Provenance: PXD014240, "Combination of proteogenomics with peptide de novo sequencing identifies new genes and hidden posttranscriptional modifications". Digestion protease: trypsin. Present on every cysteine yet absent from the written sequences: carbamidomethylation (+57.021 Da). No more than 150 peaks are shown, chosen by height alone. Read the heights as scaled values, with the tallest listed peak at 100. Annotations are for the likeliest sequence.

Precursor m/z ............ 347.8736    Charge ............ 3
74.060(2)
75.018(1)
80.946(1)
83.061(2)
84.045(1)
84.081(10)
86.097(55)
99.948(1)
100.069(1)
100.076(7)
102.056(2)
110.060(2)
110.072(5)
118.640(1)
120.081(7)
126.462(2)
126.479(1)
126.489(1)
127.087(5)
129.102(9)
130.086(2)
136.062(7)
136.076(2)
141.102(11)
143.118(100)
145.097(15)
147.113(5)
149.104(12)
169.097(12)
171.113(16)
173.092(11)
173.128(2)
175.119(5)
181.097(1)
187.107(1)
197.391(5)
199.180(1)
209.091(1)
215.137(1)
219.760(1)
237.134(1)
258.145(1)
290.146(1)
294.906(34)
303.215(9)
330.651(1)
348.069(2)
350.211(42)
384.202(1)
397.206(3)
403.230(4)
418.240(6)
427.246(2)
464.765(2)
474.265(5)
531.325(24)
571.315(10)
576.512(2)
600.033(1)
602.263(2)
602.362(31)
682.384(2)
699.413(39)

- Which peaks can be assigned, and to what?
  147.113 (y1), 74.060 (y1^2), 303.215 (y2), 418.240 (y3), 531.325 (y4), 602.362 (y5), 699.413 (y6), 350.211 (y6^2), 171.113 (b2), 129.102 (y1-H2O), 130.086 (y1-NH3), 682.384 (y6-NH3), 427.246 (y8-H2O^2), 143.118 (a2), 141.102 (int. PA-CO), 145.097 (int. AT-CO), 169.097 (int. PA), 173.092 (int. AT), 397.206 (int. PALD), 84.081 (imm. K-NH3), 86.097 (imm. L/I)

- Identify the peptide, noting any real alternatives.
  GIATPALDRK
Match probability: 99%

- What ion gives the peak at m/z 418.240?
  At m/z 418.240: y3, corresponding to the last 3 residues (DRK), charge 1+.

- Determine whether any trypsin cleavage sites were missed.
  1 left uncut: after R9.